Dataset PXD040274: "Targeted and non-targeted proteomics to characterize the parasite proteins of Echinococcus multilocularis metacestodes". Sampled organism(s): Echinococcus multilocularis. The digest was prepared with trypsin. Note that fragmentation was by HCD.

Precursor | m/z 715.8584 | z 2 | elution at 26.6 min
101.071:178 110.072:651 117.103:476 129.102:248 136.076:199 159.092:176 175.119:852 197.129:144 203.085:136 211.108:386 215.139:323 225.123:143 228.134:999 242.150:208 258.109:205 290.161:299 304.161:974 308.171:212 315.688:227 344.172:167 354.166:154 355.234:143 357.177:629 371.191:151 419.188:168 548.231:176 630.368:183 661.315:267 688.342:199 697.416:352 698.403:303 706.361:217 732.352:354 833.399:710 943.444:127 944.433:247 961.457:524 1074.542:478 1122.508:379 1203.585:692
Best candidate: VQELQTALEDER
Match probability: 99%
Modified residues: none; Chemical formula: C59H99N17O24; Calculated monoisotopic mass: 1429.7049 Da; Backbone bonds with an ion: 10 of 11; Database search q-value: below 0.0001; Precursor neutral mass: 1429.702 Da
Peak annotations:
101.071 178 immonium Q
110.072 651 unknown
117.103 476 unknown
129.102 248 unknown
136.076 199 unknown
159.092 176 unknown
175.119 852 y1
197.129 144 unknown
203.085 136 unknown
211.108 386 b2-NH3
215.139 323 unknown
225.123 143 unknown
228.134 999 b2
242.150 208 internal-LQ
258.109 205 internal-QE
290.161 299 unknown
304.161 974 y2
308.171 212 unknown
315.688 227 unknown
344.172 167 unknown
354.166 154 unknown
355.234 143 unknown
357.177 629 b3
371.191 151 internal-QEL
419.188 168 y3
548.231 176 y4
630.368 183 unknown
661.315 267 y5
688.342 199 unknown
697.416 352 unknown
698.403 303 unknown
706.361 217 unknown
732.352 354 y6
833.399 710 y7
943.444 127 y8-H2O
944.433 247 y8-NH3
961.457 524 y8
1074.542 478 y9
1122.508 379 unknown
1203.585 692 y10